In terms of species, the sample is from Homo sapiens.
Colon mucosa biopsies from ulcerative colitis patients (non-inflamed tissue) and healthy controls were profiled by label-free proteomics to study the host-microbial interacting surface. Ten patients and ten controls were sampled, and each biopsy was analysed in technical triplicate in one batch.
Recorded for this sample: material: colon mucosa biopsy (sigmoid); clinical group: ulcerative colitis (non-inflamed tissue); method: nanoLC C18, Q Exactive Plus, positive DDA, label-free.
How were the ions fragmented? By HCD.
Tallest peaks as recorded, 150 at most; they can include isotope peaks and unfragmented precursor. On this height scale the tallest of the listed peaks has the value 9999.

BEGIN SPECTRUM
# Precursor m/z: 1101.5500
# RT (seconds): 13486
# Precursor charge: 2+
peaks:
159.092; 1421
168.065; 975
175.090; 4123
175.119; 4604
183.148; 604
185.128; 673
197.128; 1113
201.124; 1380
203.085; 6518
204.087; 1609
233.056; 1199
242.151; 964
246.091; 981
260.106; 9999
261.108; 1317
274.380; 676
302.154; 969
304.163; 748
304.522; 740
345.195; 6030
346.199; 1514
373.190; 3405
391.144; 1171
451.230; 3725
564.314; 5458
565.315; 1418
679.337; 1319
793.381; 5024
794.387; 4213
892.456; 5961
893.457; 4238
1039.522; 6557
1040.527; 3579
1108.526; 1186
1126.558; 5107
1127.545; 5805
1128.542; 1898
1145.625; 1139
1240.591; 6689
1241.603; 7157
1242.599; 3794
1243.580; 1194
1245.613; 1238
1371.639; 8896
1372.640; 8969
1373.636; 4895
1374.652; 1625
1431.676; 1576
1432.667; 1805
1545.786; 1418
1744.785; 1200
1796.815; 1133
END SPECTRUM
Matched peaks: [(175.119, "y1 +R"), (304.163, "y2 +E"), (451.230, "y3 +F"), (564.314, "y4 +I"), (679.337, "y5 +D"), (793.381, "y6 +N"), (892.456, "y7 +V"), (1039.522, "y8 +F"), (1126.558, "y9 +S"), (1240.591, "y10 +N"), (1371.639, "y11 +M"), (1108.526, "y9-H2O"), (175.090, "int AM-CO"), (203.085, "int AM"), (246.091, "int MN"), (260.106, "int AMG"), (302.154, "int MGI"), (373.190, "int AMGI"), (204.087, "int AM isotope"), (261.108, "int AMG isotope"), (565.315, "y4 isotope"), (794.387, "y6 isotope"), (893.457, "y7 isotope"), (1040.527, "y8 isotope"), (1241.603, "y10 isotope"), (1242.599, "y10 2nd isotope"), (1372.640, "y11 isotope"), (1373.636, "y11 2nd isotope")]
Candidate: (+43.01)-ISSKAMGIMNSFVNDIFER (70%); or ISSK(+43.01)AMGIMNSFVNDIFER (20%)
Same sequence; the site is what is uncertain.
Observed mass: 2201.085 Da